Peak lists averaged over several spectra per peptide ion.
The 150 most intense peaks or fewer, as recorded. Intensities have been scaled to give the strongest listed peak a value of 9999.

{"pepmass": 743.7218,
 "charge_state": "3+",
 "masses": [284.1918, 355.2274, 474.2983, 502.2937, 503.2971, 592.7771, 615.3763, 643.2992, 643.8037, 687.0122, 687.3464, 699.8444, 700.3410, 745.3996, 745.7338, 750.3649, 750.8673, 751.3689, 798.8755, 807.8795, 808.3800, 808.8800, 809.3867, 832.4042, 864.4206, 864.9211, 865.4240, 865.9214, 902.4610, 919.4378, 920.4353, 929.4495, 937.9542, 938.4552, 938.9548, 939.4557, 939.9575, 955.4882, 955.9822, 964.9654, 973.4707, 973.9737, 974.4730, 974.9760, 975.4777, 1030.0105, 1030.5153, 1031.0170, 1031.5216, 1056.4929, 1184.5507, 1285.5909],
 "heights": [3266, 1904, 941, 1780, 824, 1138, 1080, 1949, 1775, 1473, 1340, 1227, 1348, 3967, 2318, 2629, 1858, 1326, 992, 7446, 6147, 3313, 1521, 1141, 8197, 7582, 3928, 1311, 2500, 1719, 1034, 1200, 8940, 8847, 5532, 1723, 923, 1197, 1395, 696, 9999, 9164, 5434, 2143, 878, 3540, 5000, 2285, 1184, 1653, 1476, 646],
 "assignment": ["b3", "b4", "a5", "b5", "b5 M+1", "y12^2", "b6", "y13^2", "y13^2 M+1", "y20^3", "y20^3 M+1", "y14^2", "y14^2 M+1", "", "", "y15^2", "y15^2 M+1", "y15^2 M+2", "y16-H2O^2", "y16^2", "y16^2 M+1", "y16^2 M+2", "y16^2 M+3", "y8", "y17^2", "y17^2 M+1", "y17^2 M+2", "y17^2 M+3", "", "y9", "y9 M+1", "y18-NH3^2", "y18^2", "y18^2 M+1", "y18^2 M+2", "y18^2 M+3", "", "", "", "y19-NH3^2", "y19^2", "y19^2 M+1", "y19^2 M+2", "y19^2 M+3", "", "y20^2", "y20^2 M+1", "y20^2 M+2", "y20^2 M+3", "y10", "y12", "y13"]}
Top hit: AVIAFLDTLTGAHSDELAAASR
Confidence: 99%
Modifications: none; Molecular formula: C97H157N27O33; Explained intensity: 91%; Residues the ladder does not order: A1-V2, G11-A12, D15-R22

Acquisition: Sample origin: Zea mays. Note that fragmentation was by CID.